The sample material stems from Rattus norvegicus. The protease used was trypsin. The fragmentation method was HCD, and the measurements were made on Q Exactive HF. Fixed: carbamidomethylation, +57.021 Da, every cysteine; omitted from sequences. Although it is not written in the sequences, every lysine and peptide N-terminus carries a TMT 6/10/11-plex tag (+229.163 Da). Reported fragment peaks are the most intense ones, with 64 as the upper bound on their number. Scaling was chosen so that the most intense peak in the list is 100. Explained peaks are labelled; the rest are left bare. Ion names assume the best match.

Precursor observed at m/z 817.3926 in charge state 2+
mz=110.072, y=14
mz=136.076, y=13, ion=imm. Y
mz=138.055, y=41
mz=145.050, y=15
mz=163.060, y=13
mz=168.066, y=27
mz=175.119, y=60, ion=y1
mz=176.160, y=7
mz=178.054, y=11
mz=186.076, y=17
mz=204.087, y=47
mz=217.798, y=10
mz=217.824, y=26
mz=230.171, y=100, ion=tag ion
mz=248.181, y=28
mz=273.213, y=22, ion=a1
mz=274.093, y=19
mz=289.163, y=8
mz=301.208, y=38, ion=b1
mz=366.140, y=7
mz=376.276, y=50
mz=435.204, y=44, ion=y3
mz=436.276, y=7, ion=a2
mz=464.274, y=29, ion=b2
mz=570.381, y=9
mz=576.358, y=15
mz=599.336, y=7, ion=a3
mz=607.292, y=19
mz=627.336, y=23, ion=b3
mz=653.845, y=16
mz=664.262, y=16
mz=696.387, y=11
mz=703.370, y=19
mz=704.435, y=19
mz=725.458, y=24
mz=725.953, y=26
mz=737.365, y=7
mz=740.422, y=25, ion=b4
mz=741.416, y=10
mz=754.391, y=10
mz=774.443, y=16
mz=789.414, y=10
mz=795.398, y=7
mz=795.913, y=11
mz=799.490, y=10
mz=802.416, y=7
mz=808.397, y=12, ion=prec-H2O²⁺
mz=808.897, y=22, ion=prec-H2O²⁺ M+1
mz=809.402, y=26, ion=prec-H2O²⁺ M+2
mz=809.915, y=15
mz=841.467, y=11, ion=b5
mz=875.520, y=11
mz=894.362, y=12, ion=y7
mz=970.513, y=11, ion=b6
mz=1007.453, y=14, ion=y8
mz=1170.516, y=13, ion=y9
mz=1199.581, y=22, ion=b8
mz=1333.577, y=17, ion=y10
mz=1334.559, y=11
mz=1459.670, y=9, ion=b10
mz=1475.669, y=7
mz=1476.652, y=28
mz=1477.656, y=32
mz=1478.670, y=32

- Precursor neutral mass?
  1632.771 Da [(m/z − 1.00728) × 2].

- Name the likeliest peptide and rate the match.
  {"AYYLTENDMER": "99%"}

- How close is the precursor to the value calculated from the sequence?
  The error is +3.0 ppm, given a calculated m/z of 817.3901.

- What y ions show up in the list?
  y1, y3, y7, y8, y9 and y10.